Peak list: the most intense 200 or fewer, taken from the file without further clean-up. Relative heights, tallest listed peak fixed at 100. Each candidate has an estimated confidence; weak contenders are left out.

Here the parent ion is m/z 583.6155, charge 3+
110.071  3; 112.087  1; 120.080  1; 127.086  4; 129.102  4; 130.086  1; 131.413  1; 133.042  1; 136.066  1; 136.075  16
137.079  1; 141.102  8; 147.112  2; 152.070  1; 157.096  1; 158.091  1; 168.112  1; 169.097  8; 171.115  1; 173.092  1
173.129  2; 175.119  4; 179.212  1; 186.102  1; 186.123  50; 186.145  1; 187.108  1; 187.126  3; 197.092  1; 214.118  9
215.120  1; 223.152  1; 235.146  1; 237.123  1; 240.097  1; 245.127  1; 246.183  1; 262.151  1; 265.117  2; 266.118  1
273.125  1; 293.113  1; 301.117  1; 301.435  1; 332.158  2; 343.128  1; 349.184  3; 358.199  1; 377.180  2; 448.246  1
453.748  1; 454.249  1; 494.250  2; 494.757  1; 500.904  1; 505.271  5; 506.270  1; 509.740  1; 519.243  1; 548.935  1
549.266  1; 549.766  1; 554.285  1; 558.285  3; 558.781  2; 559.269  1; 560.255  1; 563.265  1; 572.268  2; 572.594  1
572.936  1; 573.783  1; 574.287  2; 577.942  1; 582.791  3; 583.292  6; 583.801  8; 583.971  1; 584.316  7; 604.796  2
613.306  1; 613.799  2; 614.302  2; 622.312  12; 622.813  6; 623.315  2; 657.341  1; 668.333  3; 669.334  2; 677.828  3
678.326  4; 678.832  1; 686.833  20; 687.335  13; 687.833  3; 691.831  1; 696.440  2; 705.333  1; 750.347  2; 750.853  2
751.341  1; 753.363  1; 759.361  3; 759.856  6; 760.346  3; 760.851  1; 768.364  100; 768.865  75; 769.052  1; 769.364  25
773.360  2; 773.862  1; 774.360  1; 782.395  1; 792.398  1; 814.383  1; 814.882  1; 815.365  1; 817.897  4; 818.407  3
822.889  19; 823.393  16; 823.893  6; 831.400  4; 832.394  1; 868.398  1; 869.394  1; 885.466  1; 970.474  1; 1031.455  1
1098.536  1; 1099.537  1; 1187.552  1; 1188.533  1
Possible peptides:
1. NVYEQQRYYGVSSR	0.99
Chemical formula: C76H113N23O25
Monoisotopic mass: 1747.8278 Da
Source protein: Protein bassoon (Bsn, O88737)
Protein positions: 3424-3437
Organism: Mus musculus
Neutral mass: 1747.825 Da
Matched peaks: imm(R-NH3) 112.087, int. GV-CO 129.102, imm(Y) 136.075, imm(Y) 13C 137.079, int. GV 157.096, y1-NH3 158.091, int. VS-H2O 169.097, y1 175.119, a2 186.123, int. VS 187.108, a2 13C 187.126, b2-NH3 197.092, b2 214.118, b2 13C 215.120, y2-NH3 245.127, y2 262.151, int. YE-CO 265.117, int. YE-CO 13C 266.118, int. YE 293.113, y3-NH3 332.158, y3 349.184, b3 377.180, y4 448.246, y8(2+) 494.250, y8(2+) 13C 494.757, y5 505.271, y5 13C 506.270, y9(2+) 558.285, y9(2+) 13C 558.781, precursor-NH3(3+) 577.942, y10-H2O(2+) 613.306, y10-NH3(2+) 613.799, y10-NH3(2+) 13C 614.302, y10(2+) 622.312, y10(2+) 13C 622.813, y10(2+) 13C2 623.315, y6 668.333, y6 13C 669.334, y11-H2O(2+) 677.828, y11-NH3(2+) 678.326, y11-NH3(2+) 13C 678.832, y11(2+) 686.833, y11(2+) 13C 687.335, y11(2+) 13C2 687.833, b11-H2O(2+) 691.831, y12-H2O(2+) 759.361, y12-NH3(2+) 759.856, y12(2+) 768.364, y12(2+) 13C 768.865, y12(2+) 13C2 769.364, y13(2+) 817.897, y7 831.400, y8-NH3 970.474, y9-NH3 1098.536, y9-NH3 13C 1099.537

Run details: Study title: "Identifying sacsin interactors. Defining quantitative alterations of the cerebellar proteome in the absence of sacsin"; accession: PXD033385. Species in the dataset: Homo sapiens and Mus musculus. Recorded for this sample: strain: C57BL/6; material: cerebellum; genotype: wild type; extract: whole tissue lysate (8 M urea); method: Orbitrap Exploris 480. Digestion was done with trypsin. Precursors were fragmented using HCD.